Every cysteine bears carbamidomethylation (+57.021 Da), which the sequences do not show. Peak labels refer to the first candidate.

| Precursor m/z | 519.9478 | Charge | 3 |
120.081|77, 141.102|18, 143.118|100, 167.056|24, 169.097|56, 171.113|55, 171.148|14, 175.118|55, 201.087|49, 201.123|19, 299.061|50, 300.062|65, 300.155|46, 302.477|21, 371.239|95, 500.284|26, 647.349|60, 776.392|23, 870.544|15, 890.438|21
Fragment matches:
175.12  y1 +R
371.24  y3 +PV
500.28  y4 +E
647.35  y5 +F
776.39  y6 +E
890.44  y7 +N
171.11  b2 +GL
143.12  a2
201.09  internal-AE
300.16  internal-AEV
120.08  imm. F
Call: GLAEVVVNEFEPVR (confidence 99%)
Modified residues: none
Elemental formula: C70H112N18O22
Monoisotopic mass: 1556.8199 Da
Error: +1.1 ppm
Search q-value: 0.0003

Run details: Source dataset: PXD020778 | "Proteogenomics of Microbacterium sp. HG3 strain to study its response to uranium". Taxon: Microbacterium sp. The protease here was trypsin. Which instrument? Q Exactive HF.